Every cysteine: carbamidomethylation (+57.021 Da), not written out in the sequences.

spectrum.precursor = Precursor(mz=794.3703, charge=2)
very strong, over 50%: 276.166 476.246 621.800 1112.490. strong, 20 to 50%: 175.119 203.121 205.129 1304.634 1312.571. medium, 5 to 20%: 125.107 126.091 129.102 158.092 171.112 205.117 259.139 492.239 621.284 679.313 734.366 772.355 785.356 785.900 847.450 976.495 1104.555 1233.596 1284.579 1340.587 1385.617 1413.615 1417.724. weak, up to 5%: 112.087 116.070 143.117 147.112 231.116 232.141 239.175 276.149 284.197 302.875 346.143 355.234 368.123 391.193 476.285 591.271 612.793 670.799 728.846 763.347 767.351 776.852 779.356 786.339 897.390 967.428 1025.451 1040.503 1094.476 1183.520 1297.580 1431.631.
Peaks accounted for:
ion	m/z
y1 +R	175.119
y2 +T	276.166
y4 +AE	476.246
y5 +D	591.271
y12^2	679.313
y13^2 +V	728.846
b2 +MV	231.116
b3 +D[Cation:Na]	368.123
b10	1112.490
b11 +A	1183.520
b12 +E	1312.571
b13 +T	1413.615
y1-NH3	158.092
y2-NH3	259.139
y12-NH3	1340.587
y12-NH3^2	670.799
b10-H2O	1094.476
a2	203.121
a12	1284.579
a13	1385.617
parent-H2O^2	785.356
immonium R-NH3	112.087
Likeliest peptide: MVDSLQTSLDAETR with a sodium ion in place of a proton (+21.982 Da); the site is not settled, probability 0.90
Observed mass: 1586.726 Da

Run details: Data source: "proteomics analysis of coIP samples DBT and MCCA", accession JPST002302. Species sampled: Mus musculus. Experimental condition: treatment: IgG control pull-down. The protease here was trypsin. Fragmentation by HCD; spectra measured on Q Exactive.